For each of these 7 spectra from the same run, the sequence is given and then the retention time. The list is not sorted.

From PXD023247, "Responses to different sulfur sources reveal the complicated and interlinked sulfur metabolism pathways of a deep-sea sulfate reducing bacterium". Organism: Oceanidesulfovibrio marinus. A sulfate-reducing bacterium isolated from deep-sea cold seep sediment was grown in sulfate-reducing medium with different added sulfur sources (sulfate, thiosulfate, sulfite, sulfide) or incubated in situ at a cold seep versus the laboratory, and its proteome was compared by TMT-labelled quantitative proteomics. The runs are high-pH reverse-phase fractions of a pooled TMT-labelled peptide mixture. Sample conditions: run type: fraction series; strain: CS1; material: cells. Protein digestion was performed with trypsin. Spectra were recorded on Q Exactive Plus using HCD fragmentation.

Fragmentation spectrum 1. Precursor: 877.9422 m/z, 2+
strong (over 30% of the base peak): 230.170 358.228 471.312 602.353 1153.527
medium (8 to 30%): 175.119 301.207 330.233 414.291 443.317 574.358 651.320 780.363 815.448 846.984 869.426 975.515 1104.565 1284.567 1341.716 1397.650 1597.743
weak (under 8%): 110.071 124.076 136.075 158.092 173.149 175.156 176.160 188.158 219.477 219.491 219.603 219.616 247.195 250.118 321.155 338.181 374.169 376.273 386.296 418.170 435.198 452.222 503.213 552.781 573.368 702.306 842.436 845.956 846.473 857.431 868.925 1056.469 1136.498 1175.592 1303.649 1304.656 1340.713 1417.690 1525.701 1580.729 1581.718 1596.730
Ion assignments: 175.119 -> y(1) +R, 338.181 -> y(2) +Y, 452.222 -> y(3) +N, 651.320 -> y(5) +AQ, 780.363 -> y(6) +E, 1056.469 -> y(8) +FE, 1153.527 -> y(9) +P, 1284.567 -> y(10) +M, 1397.650 -> y(11) +I, 358.228 -> b(1) +[+229.1629]-Q, 471.312 -> b(2) +I, 602.353 -> b(3) +M, 846.473 -> b(5) +PF, 975.515 -> b(6) +E, 1104.565 -> b(7) +E, 1175.592 -> b(8) +A, 1303.649 -> b(9) +Q, 1417.690 -> b(10) +N, 158.092 -> y(1)-NH3, 321.155 -> y(2)-NH3, 435.198 -> y(3)-NH3, 1136.498 -> y(9)-NH3, 330.233 -> a(1), 443.317 -> a(2), 574.358 -> a(3), 869.426 -> prec-NH3++, 374.169 -> PFE internal, 503.213 -> PFEE internal, 702.306 -> PFEEAQ internal, 136.075 -> imm. Y, 230.170 -> cleaved tag, 1304.656 -> b(9) isotope
Interpretation: [+229.1629]-QIMPFEEAQNYR (0.99)
RT (min): 37.1

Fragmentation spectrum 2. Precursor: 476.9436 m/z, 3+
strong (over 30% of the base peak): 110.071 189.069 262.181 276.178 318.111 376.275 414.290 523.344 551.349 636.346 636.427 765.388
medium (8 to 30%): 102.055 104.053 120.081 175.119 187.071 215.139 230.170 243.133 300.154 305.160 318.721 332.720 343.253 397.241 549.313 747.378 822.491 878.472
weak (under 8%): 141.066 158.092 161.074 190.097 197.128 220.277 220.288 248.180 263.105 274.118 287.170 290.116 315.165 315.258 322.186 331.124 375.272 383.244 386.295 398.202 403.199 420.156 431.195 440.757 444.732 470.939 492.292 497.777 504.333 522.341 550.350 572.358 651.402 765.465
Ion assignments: 175.119 -> y(1) +R, 322.186 -> y(2) +F, 492.292 -> y(4) +GI, 549.313 -> y(5) +G, 636.346 -> y(6) +S, 765.388 -> y(7) +E, 878.472 -> y(8) +I, 343.253 -> b(1) +[+229.1629]-L, 414.290 -> b(2) +A, 551.349 -> b(3) +H, 276.178 -> b(3)++, 332.720 -> b(4)++ +I, 397.241 -> b(5)++ +E, 440.757 -> b(6)++ +S, 497.777 -> b(8)++ +GG, 158.092 -> y(1)-NH3, 305.160 -> y(2)-NH3, 747.378 -> y(7)-H2O, 315.258 -> a(1), 386.295 -> a(2), 470.939 -> prec-H2O+++, 215.139 -> IE-CO internal, 243.133 -> IE internal, 315.165 -> SGGI internal, 331.124 -> ESGG internal, 102.055 -> imm. E, 110.071 -> imm. H, 120.081 -> imm. F, 230.170 -> cleaved tag
Interpretation: [+229.1629]-LAHIESGGIFR (0.99)
RT (min): 33.1

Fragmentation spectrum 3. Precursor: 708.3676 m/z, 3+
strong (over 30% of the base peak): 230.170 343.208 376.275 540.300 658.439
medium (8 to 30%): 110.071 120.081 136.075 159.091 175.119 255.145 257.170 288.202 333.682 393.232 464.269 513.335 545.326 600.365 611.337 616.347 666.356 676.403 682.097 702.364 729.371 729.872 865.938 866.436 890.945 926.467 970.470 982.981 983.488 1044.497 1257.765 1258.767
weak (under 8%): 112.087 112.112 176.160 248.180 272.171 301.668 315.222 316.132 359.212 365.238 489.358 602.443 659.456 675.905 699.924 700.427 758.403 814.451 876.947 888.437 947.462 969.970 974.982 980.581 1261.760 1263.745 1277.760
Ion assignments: 175.119 -> y(1) +R, 272.171 -> y(2) +P, 343.208 -> y(3) +A, 666.356 -> y(6) +PPE, 333.682 -> y(6)++, 540.300 -> y(10)++, 865.938 -> y(16)++, 393.232 -> b(1) +[+229.1629]-Y, 464.269 -> b(2) +A, 611.337 -> b(3) +F, 758.403 -> b(4) +F, 1044.497 -> b(7) +GND, 729.371 -> b(11)++, 890.945 -> b(14)++ +PPE, 926.467 -> b(15)++ +A, 974.982 -> b(16)++ +P, 255.145 -> y(2)-NH3, 365.238 -> a(1), 702.364 -> prec-H2O+++, 112.087 -> imm. R-NH3, 120.081 -> imm. F, 136.075 -> imm. Y, 230.170 -> cleaved tag, 729.872 -> b(11)++ isotope, 866.436 -> y(16)++ isotope
Interpretation: [+229.1629]-YAFFGNDSGLRPPEAPR (0.99)
RT (min): 39.3

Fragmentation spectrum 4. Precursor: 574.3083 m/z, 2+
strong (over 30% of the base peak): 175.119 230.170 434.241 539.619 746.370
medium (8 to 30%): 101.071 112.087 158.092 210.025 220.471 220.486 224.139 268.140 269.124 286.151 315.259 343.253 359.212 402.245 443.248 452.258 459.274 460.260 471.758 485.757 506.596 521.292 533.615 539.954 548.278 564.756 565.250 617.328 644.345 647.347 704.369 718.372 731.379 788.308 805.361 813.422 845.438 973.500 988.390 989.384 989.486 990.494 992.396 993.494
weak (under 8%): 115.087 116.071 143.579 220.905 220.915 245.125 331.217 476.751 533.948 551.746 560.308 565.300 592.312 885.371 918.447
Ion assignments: 175.119 -> y(1) +R, 402.245 -> y(3) +VQ, 805.361 -> y(7), 343.253 -> b(1) +[+229.1629]-L, 560.308 -> b(3) +GC[+57.0215], 617.328 -> b(4) +G, 746.370 -> b(5) +E, 845.438 -> b(6) +V, 973.500 -> b(7) +Q, 158.092 -> y(1)-NH3, 286.151 -> y(2)-NH3, 315.259 -> a(1), 718.372 -> a(5), 565.300 -> prec-H2O++, 101.071 -> imm. Q, 112.087 -> imm. R-NH3, 230.170 -> cleaved tag
Interpretation: [+229.1629]-LGC[+57.0215]GEVQR (0.98)
RT (min): 15.1

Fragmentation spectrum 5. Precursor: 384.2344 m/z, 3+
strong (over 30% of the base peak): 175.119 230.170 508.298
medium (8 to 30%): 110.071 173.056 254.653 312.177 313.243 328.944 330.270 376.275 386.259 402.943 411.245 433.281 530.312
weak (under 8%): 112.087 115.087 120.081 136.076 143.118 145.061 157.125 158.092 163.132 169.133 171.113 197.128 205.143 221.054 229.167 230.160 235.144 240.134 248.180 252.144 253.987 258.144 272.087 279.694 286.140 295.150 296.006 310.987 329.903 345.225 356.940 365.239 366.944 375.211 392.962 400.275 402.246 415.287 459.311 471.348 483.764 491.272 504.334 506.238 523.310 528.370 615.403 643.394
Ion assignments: 175.119 -> y(1) +R, 312.177 -> y(2) +H, 411.245 -> y(3) +V, 508.298 -> y(4) +P, 254.653 -> y(4)++, 433.281 -> y(5)++ +K[+229.1629], 173.056 -> b(2) +DG, 286.140 -> b(3) +L, 643.394 -> b(4) +K[+229.1629], 158.092 -> y(1)-NH3, 295.150 -> y(2)-NH3, 491.272 -> y(4)-NH3, 145.061 -> a(2), 258.144 -> a(3), 615.403 -> a(4), 528.370 -> GLK[+229.1629] internal, 110.071 -> imm. H, 112.087 -> imm. R-NH3, 230.170 -> cleaved tag
Interpretation: DGLK[+229.1629]PVHR (0.99)
RT (min): 8.8

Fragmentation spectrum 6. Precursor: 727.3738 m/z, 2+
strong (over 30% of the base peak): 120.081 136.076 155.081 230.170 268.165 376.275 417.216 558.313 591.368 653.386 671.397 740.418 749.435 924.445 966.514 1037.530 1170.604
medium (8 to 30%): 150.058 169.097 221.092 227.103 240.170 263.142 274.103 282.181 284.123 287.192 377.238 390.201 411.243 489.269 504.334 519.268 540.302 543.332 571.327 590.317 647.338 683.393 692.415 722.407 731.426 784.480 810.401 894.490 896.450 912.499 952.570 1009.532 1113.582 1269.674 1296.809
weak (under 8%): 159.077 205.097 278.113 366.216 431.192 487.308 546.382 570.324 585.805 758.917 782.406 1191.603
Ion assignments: 150.058 -> y(1) +M, 263.142 -> y(2) +L, 417.216 -> y(4) +PG, 390.201 -> b(1) +[+229.1629]-C[+57.0215], 489.269 -> b(2) +V, 590.317 -> b(3) +T, 647.338 -> b(4) +G, 810.401 -> b(5) +Y, 924.445 -> b(6) +N, 1037.530 -> b(7) +L, 1191.603 -> b(9) +PG, 782.406 -> a(5), 896.450 -> a(6), 1009.532 -> a(7), 268.165 -> LPG internal, 136.076 -> imm. Y, 230.170 -> cleaved tag
Interpretation: [+229.1629]-C[+57.0215]VTGYNLPGLM (0.99)
RT (min): 50.9

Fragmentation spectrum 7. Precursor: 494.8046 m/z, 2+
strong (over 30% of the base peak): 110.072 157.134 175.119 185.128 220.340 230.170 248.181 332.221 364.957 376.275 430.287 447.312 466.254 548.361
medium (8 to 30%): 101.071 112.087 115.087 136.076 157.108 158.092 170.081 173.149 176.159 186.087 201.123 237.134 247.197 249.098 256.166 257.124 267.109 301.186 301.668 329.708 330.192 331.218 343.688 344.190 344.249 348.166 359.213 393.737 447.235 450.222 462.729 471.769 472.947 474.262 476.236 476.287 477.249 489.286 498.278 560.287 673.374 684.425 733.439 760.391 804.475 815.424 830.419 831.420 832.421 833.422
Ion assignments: 376.275 -> y(1) +K[+229.1629], 447.312 -> y(2) +A, 548.361 -> y(3) +T, 733.439 -> y(5) +GQ, 804.475 -> y(6) +A, 185.128 -> b(2) +AL, 256.166 -> b(3) +A, 430.287 -> y(2)-NH3, 329.708 -> y(4)-H2O++, 393.737 -> y(6)-H2O++, 157.134 -> a(2), 257.124 -> AGQ internal, 101.071 -> imm. Q, 230.170 -> cleaved tag
Interpretation: ALAGQTAK[+229.1629] (0.98)
RT (min): 9.7